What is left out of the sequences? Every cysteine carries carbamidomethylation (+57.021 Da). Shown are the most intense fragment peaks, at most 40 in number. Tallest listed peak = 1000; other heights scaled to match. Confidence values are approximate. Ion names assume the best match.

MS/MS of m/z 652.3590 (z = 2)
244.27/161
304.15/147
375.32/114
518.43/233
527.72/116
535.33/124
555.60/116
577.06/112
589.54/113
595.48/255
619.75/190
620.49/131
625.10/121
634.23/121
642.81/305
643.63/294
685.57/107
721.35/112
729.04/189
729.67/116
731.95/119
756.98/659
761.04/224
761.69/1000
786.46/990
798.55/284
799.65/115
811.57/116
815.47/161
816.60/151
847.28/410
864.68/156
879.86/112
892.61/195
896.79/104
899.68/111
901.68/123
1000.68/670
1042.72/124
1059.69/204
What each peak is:
ion	m/z
y7+	786.46
y9+	1000.68
b5+	518.43
y2-H2O+	244.27
b3+	304.15
b10+	1042.72
y3+	375.32
y8+	899.68
Best hit: M(ox)GVTLPQSVLSR
Probability: 90%
Backbone bonds with an ion: 5 of 11; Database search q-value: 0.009; Residues whose order the peaks leave open: M1-V3, P6-V9, S11-R12

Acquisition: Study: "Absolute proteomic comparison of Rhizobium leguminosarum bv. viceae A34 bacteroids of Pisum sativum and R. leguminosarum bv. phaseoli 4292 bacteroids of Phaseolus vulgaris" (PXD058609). Recorded for this sample: material: root nodule bacteroids. Cleaved with trypsin. Fragmentation was carried out by CID, with LTQ Orbitrap as the instrument. Fragment masses are of low resolution, good to about 0.5 m/z.